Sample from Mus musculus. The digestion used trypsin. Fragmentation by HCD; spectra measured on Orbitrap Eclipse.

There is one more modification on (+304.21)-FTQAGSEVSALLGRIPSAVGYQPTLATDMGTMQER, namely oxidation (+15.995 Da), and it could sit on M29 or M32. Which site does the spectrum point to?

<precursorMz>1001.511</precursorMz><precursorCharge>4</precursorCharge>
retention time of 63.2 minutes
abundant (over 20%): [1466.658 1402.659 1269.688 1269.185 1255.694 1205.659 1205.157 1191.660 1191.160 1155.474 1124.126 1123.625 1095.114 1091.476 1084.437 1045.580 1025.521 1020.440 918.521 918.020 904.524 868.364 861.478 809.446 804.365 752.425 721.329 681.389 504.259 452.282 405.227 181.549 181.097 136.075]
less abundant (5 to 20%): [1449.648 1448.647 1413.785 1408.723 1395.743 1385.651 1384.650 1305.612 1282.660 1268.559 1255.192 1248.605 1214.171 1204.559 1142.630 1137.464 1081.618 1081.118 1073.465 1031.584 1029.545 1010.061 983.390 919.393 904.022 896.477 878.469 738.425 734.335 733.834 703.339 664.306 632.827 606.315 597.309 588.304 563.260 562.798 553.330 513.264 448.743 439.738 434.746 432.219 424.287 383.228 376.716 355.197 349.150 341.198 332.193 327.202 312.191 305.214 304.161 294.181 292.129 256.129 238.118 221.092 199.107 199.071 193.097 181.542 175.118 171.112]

For y4 at 563.260, y5 at 664.306 and y6 at 721.329, M29 gives a match and placement on M32 gives none. M29 is the modified position, so the peptide reads (+304.21)-FTQAGSEVSALLGRIPSAVGYQPTLATDM(+15.99)GTMQER.

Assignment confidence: high
Fragment matches:
136.075  imm. Y
171.112  LG internal
175.118  y1
181.097  PT-H2O internal
193.097  GY-CO internal
199.107  PT internal
221.092  GY internal
238.118  PSA-H2O internal
256.129  PSA internal
292.129  YQ internal
294.181  PTL-H2O internal
304.161  y2
305.214  intact tag
312.191  PTL internal
349.150  GYQ internal
355.197  PSAV internal
383.228  PTLA internal
424.287  a1
432.219  y3
452.282  b1
553.330  b2
563.260  y4
664.306  y5
681.389  b3
721.329  y6
733.834  y13(2+)
734.335  y13(2+) isotope
752.425  b4
804.365  y7-CH4SO
809.446  b5
861.478  b14(2+)
868.364  y7
878.469  b6-H2O
896.477  b6
918.020  b15(2+)
918.521  b15(2+) isotope
919.393  y8-CH4SO
983.390  y8
1010.061  b17(2+)
1020.440  y9-CH4SO
1025.521  b7
1045.580  b18(2+)
1084.437  y9
1091.476  y10-CH4SO
1095.114  b19(2+)
1123.625  b20(2+)
1124.126  b20(2+) isotope
1137.464  y10-H2O
1155.474  y10
1204.559  y11-CH4SO
1205.157  b21(2+)
1205.659  b21(2+) isotope
1268.559  y11
1269.185  b22(2+)
1269.688  b22(2+) isotope
1282.660  b10
1305.612  y12-CH4SO
1395.743  b11
1402.659  y13-CH4SO
1448.647  y13-H2O
1449.648  y13-H2O isotope
1466.658  y13